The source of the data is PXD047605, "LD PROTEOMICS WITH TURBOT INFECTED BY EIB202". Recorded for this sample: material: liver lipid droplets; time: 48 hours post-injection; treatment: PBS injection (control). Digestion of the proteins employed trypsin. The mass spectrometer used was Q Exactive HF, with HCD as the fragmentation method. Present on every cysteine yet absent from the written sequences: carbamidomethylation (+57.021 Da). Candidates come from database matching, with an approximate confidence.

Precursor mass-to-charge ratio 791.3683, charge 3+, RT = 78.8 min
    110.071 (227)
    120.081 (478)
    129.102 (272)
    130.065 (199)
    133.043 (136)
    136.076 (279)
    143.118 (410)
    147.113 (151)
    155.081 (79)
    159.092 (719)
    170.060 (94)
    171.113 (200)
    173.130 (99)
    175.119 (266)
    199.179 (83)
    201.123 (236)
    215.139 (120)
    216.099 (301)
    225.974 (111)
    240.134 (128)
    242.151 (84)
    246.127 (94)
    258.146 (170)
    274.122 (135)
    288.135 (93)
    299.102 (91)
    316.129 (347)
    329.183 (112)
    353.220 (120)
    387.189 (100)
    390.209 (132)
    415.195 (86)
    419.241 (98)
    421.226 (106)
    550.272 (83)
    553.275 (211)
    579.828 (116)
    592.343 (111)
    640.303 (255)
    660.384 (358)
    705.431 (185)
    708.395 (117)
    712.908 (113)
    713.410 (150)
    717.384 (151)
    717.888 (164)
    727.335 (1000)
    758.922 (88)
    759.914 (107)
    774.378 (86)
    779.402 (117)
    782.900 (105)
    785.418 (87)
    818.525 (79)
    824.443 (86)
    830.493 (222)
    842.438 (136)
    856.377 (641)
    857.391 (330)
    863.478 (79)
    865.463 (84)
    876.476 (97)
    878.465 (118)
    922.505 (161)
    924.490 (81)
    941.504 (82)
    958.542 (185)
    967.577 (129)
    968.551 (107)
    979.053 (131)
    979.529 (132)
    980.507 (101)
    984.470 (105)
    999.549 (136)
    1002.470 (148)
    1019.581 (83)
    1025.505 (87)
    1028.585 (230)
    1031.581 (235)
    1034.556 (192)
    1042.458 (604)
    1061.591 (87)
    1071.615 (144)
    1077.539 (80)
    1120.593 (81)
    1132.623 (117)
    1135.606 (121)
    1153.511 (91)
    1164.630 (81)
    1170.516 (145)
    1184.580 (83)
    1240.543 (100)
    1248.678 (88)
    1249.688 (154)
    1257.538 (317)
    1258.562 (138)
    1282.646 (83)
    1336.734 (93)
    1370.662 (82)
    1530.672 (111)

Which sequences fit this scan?
GISLADWVCLSQWESSYNTR
Est. probability: 0.99

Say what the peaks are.
* 727.34 = y6
* 159.09 = Imm-W
* 856.38 = y7
* 1042.46 = y8
* 143.12 = a2
* 1257.54 = y10
* 136.08 = Imm-Y
* 175.12 = y1
* 640.30 = y5
* 553.28 = y4
* 171.11 = b2
* 258.15 = b3
* 1002.47 = b9
* 1170.52 = y9
* 133.04 = Imm-C(cam)
* 842.44 = b8
* 390.21 = y3
* 240.13 = b3-H2O
* 353.22 = b4-H2O
* 329.18 = int(LSQ)
* 1530.67 = y12
* 984.47 = b9-H2O
* 387.19 = int(SLAD)
* 1184.58 = b11-H2O
Probably mixed in: HLDLLLLNQNQLQGLPAGFLR, 3+, precursor 791.79. Ions: b5 592.34, y6 660.38, b6 705.43, y8 830.49, y9 958.54